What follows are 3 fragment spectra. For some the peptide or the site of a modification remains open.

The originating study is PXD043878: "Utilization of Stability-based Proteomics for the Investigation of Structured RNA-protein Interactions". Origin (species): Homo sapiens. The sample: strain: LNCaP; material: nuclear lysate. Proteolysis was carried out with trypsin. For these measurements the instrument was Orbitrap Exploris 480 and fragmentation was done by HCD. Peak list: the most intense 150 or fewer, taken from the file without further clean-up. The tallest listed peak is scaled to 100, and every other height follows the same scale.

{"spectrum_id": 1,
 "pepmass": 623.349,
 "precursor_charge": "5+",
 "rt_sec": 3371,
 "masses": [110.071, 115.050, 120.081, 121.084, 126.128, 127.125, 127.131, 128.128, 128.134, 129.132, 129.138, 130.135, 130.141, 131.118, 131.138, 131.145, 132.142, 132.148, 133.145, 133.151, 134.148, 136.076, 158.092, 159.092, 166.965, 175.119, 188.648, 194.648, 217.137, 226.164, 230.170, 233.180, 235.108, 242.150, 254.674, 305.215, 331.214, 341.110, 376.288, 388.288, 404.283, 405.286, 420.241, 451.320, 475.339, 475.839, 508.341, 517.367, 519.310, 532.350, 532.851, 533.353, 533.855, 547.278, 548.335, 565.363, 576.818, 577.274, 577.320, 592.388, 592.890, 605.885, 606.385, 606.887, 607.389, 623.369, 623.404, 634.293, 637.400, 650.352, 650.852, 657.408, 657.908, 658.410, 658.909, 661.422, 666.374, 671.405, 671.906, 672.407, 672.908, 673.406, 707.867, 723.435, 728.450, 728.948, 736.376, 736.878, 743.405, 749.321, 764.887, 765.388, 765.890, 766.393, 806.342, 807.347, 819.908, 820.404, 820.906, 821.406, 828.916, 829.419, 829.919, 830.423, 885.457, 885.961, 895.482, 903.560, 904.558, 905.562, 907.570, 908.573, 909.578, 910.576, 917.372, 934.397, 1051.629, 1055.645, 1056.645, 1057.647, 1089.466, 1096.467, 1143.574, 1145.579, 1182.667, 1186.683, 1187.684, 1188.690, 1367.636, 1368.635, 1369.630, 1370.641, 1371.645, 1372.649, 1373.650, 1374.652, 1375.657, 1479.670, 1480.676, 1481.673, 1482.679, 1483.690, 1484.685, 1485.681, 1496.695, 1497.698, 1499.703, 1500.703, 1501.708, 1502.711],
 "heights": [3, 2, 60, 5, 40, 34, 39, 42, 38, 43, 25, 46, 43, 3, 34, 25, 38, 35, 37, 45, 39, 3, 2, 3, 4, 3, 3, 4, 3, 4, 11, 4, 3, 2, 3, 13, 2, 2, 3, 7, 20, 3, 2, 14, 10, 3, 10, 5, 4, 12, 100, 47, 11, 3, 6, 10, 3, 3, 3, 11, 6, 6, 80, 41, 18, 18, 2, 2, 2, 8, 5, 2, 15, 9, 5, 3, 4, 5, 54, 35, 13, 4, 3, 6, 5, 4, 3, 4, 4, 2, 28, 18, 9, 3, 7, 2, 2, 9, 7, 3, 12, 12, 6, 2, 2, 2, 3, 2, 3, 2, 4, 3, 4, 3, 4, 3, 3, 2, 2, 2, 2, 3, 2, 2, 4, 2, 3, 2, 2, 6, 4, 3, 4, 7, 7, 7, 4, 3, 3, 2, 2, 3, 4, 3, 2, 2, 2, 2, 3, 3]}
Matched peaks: 115.05 [internal-GG] | 120.08 [Imm-F] | 121.08 [Imm-F isotope] | 126.13 [reporter ion] | 127.13 [reporter ion] | 127.13 [reporter ion] | 128.13 [reporter ion] | 128.13 [reporter ion] | 129.13 [reporter ion] | 129.14 [reporter ion] | 130.14 [reporter ion] | 130.14 [reporter ion] | 131.14 [reporter ion] | 131.15 [reporter ion] | 132.14 [reporter ion] | 132.15 [reporter ion] | 133.15 [reporter ion] | 133.15 [reporter ion] | 134.15 [reporter ion] | 226.16 [y1++] | 242.15 [internal-IQ] | 254.67 [y2++] | 305.22 [whole tag] | 376.29 [a1] | 404.28 [b1] | 405.29 [b1 isotope] | 451.32 [y1] | 475.34 [b3++] | 475.84 [b3++ isotope] | 508.34 [y2] | 517.37 [b2] | 532.85 [b4++] | 533.35 [b4++ isotope] | 533.86 [b4++ 2nd isotope] | 548.34 [y3-NH3] | 565.36 [y3] | 576.82 [y9++] | 577.32 [y9++ isotope] | 606.39 [b5++] | 606.89 [b5++ isotope] | 607.39 [b5++ 2nd isotope] | 650.35 [y10++] | 650.85 [y10++ isotope] | 661.42 [internal-IK[TMTpro]D] | 671.91 [b6++] | 672.41 [b6++ isotope] | 672.91 [b6++ 2nd isotope] | 673.41 [b6++ 3rd isotope] | 707.87 [y11++] | 723.44 [y5] | 728.45 [b7++] | 728.95 [b7++ isotope] | 736.38 [y12++] | 736.88 [y12++ isotope] | 764.89 [y13++] | 765.39 [y13++ isotope] | 765.89 [y13++ 2nd isotope] | 766.39 [y13++ 3rd isotope] | 819.91 [y14-H2O++] | 820.40 [y14-NH3++] | 820.91 [y14-NH3++ isotope] | 821.41 [y14-NH3++ 2nd isotope] | 828.92 [y14++] | 829.42 [y14++ isotope] | 829.92 [y14++ 2nd isotope] | 830.42 [y14++ 3rd isotope] | 885.46 [y15++] | 885.96 [y15++ isotope] | 895.48 [y7]
Matches:
  [TMTpro]-VIK[TMTpro]DFMIQGGDFTRGDGTGGK[TMTpro] at M+1 (confidence 0.99)

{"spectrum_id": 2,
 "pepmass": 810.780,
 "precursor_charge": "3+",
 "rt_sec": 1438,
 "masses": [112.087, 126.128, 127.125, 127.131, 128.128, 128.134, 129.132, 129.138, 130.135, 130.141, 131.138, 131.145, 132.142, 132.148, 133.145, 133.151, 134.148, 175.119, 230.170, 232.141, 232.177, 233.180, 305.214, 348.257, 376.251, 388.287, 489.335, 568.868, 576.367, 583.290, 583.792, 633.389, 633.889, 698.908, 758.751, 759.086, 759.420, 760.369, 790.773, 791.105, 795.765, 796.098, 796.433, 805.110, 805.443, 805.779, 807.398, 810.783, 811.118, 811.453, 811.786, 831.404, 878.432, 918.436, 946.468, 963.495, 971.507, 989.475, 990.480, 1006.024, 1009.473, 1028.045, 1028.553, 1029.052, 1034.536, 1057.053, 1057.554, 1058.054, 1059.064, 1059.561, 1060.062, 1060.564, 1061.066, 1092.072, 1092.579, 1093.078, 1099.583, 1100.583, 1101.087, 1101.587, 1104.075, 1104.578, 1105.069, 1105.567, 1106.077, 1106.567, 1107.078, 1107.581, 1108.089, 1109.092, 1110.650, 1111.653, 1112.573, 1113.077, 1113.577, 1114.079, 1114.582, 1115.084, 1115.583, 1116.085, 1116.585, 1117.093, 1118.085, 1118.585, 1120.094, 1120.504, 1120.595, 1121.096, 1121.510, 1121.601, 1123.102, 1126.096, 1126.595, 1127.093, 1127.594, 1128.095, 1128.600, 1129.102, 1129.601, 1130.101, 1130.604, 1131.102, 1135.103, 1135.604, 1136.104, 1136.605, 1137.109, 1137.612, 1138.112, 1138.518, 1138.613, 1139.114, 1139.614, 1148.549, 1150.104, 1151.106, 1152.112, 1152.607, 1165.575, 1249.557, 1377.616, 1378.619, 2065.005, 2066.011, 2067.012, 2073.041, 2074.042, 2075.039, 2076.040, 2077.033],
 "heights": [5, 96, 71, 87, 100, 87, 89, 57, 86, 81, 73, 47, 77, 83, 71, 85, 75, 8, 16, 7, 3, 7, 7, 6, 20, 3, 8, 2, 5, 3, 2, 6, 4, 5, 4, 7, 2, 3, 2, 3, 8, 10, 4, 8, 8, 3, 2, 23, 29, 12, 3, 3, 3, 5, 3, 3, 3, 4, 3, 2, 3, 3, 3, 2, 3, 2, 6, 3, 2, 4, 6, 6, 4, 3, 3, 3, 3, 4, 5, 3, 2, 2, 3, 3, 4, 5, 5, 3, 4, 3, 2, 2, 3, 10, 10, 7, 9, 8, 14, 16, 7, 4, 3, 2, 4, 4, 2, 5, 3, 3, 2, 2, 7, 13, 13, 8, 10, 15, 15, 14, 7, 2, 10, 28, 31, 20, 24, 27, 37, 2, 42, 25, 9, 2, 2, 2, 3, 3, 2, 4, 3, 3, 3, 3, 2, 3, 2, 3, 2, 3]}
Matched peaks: no assignments
Matches: none found

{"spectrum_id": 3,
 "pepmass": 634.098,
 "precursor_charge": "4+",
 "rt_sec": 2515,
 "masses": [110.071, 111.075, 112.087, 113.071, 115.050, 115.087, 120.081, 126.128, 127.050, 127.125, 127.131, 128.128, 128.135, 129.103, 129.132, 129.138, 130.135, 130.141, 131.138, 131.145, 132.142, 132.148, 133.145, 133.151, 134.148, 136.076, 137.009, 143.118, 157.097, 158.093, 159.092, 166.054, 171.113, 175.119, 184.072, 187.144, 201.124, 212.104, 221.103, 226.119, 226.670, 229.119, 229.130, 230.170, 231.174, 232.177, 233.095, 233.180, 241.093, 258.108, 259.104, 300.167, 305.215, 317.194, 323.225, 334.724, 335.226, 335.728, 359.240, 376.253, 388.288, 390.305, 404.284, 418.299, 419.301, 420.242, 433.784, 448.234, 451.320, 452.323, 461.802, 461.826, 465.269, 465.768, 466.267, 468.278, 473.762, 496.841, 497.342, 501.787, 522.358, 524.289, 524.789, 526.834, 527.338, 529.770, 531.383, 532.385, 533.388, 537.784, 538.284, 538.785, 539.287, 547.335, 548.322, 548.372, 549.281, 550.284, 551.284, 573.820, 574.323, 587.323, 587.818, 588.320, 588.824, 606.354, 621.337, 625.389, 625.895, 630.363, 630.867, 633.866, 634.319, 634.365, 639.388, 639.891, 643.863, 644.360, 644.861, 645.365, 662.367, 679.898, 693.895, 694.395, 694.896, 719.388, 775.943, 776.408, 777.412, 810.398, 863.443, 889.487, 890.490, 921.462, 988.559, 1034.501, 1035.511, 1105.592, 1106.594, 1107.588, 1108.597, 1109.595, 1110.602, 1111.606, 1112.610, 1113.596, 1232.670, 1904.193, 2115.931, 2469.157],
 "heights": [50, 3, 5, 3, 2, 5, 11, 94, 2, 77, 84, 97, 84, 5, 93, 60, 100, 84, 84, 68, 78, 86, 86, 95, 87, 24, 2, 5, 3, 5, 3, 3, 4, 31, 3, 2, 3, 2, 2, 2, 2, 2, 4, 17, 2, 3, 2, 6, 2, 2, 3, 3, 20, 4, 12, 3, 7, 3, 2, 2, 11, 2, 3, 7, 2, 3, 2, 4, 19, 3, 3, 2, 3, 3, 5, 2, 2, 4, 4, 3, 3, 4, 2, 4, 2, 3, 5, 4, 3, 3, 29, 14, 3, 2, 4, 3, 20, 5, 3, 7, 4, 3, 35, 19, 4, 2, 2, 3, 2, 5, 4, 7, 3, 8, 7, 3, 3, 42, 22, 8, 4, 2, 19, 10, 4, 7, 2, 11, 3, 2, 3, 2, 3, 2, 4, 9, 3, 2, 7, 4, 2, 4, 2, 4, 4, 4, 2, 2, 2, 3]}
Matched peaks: 110.07 [Imm-H] | 111.08 [Imm-H isotope] | 112.09 [Imm-R-NH3] | 115.05 [internal-GG] | 126.13 [reporter ion] | 127.13 [reporter ion] | 127.13 [reporter ion] | 128.13 [reporter ion] | 128.14 [reporter ion] | 129.13 [reporter ion] | 129.14 [reporter ion] | 130.14 [reporter ion] | 130.14 [reporter ion] | 131.14 [reporter ion] | 131.15 [reporter ion] | 132.14 [reporter ion] | 132.15 [reporter ion] | 133.15 [reporter ion] | 133.15 [reporter ion] | 134.15 [reporter ion] | 136.08 [Imm-Y] | 143.12 [internal-LG-CO] | 158.09 [y1-NH3] | 171.11 [internal-LG] | 175.12 [y1] | 201.12 [internal-EV-CO] | 229.12 [internal-EV] | 229.13 [y2-NH3] | 233.10 [internal-TM] | 259.10 [internal-GGGS] | 300.17 [y3-NH3] | 305.22 [whole tag] | 317.19 [y3] | 376.25 [b1] | 448.23 [y4] | 473.76 [b5++] | 529.77 [b6-NH3++] | 538.28 [b6++] | 538.79 [b6++ isotope] | 539.29 [b6++ 2nd isotope] | 549.28 [y5] | 550.28 [y5 isotope] | 551.28 [y5 2nd isotope] | 587.82 [b7++] | 588.32 [b7++ isotope] | 588.82 [b7++ 2nd isotope] | 644.36 [b8++] | 644.86 [b8++ isotope] | 645.37 [b8++ 2nd isotope] | 662.37 [y6] | 693.90 [b9++] | 694.40 [b9++ isotope] | 694.90 [b9++ 2nd isotope] | 719.39 [y7] | 776.41 [y8] | 777.41 [y8 isotope] | 863.44 [y9] | 1034.50 [y12] | 1035.51 [y12 isotope]
Matches:
  [TMTpro]-ARNHYEVLVLGGGSGGITMAAR (confidence 0.99)